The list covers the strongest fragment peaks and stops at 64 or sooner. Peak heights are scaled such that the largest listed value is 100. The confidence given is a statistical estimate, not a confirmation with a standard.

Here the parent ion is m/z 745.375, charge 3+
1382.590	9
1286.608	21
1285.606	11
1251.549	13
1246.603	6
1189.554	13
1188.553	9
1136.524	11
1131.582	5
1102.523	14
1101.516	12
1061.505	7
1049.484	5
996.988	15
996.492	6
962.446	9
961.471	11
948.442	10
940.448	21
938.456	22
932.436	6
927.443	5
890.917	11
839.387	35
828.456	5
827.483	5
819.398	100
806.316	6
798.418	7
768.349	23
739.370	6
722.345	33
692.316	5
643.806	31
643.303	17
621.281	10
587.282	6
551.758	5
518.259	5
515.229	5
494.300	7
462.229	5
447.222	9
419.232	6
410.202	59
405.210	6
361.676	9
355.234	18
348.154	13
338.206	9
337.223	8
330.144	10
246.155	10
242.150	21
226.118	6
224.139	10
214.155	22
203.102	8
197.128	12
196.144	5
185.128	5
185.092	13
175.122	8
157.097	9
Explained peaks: 175.122 is y1 +R; 246.155 is y2 +A; 462.229 is y4 +SE; 722.345 is y6 +PY; 361.676 is y6^2+; 819.398 is y7 +P; 410.202 is y7^2+; 948.442 is y8 +E; 1049.484 is y9 +T; 1136.524 is y10 +S; 1251.549 is y11 +D; 1382.590 is y12 +M; 890.917 is y16^2+; 940.448 is y17^2+ +V; 996.988 is y18^2+ +I; 242.150 is b2 +QL; 355.234 is b3 +I; 224.139 is b2-H2O; 337.223 is b3-H2O; 338.206 is b3-NH3; 494.300 is b5-NH3; 214.155 is a2; 739.370 is prec-H2O^3+; 157.097 is int(VG); 330.144 is int(PYS-H2O); 348.154 is int(PYS)
First choice: QLIVGVNKMDSTEPPYSEAR - near certain
Mods: none; Elemental formula: C96H156N26O33S; Share of listed intensity explained: 54%; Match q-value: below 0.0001; Residues the ladder does not order: Q1-L2, G5-K8, P15-Y16, S17-E18

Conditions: Organism: Nasonia vitripennis. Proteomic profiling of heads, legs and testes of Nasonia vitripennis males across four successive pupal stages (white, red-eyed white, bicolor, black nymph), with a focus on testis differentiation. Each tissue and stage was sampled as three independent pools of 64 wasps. The proteins underwent trypsin digestion. The instrument used was Q Exactive HF.